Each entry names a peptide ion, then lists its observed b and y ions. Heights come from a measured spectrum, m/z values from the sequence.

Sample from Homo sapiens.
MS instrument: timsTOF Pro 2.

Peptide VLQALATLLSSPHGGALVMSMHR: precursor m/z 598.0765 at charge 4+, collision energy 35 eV
213.160=92.8 b_2
331.149=77.0 y_5++
530.250=61.1 y_4
598.295=77.0 y_11++
646.821=72.7 y_12++
661.291=61.1 y_5
690.337=97.9 y_13++
760.359=48.2 y_6
790.395=41.0 y_15++
846.937=58.3 y_16++
897.461=100.0 y_17++
932.980=54.7 y_18++
1001.502=43.2 y_9
1058.523=64.0 y_10
1292.635=23.7 y_12
1466.699=13.7 y_14

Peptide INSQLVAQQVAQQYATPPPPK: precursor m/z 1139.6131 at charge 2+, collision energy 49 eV
535.324=73.0 y_5
556.309=47.2 b_5
655.377=59.6 b_6
707.409=58.4 y_7
726.414=56.2 b_7
854.473=75.3 b_8
870.472=88.8 y_8
998.531=100.0 y_9
1081.600=10.1 b_10
1197.626=85.4 y_11
1424.753=55.1 y_13

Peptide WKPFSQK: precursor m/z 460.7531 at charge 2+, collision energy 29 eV
315.182=31.4 b_2
362.203=28.8 y_3
509.272=46.0 y_4
606.325=100.0 y_5
646.335=23.7 b_5
734.420=13.9 y_6

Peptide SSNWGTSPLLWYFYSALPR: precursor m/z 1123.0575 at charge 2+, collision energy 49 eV
272.172=100.0 y_2
456.293=56.3 y_4
475.194=68.3 b_4
532.215=44.4 b_5
543.325=75.4 y_5
633.263=65.1 b_6
706.388=48.4 y_6
720.295=60.3 b_7
853.457=46.8 y_7
930.432=71.4 b_9
1016.520=82.5 y_8
1043.516=40.5 b_10
1202.599=44.4 y_9
1315.683=25.4 y_10
1392.658=27.0 b_12
1525.820=33.3 y_12
1612.852=15.9 y_13

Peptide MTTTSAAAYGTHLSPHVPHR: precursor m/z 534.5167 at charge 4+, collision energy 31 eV
323.183=26.7 y_5++
409.231=28.3 y_3
415.225=23.8 y_7++
508.299=17.0 y_4
540.297=29.3 y_9++
590.820=100.0 y_10++
619.331=34.7 y_11++
645.358=24.8 y_5
700.863=35.7 y_12++
736.381=56.6 y_13++
742.411=15.1 y_6
771.900=34.7 y_14++
807.418=45.0 y_15++
829.443=82.3 y_7
850.934=13.5 y_16++
901.458=28.6 y_17++
942.527=16.1 y_8
951.982=9.3 y_18++
1079.586=26.7 y_9
1180.633=3.2 y_10
1237.655=23.8 y_11
1393.642=13.5 b_14

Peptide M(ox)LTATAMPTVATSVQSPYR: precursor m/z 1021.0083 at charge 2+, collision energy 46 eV
522.267=100.0 y_4
534.259=63.6 b_5
605.296=66.5 b_6
736.337=72.0 b_7
836.426=41.3 y_7
937.474=46.1 y_8
1008.511=56.0 y_9
1033.506=60.2 b_10
1305.680=46.1 y_12
1507.757=33.6 y_14

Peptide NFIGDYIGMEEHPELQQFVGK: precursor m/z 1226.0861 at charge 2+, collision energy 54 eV
262.119=87.6 b_2
303.203=55.2 y_3
375.203=100.0 b_3
450.271=45.5 y_4
578.330=29.7 y_5
706.388=54.5 y_6
710.314=51.7 b_6
819.472=18.6 y_7
823.398=17.2 b_7
1011.460=43.5 b_9
1045.568=30.3 y_9
1140.503=24.1 b_10
1406.604=34.5 b_12

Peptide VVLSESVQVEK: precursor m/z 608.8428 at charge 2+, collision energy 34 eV
689.383=100.0 y_6
818.425=50.7 y_7
905.457=62.0 y_8
941.530=41.0 b_9
1018.542=51.5 y_9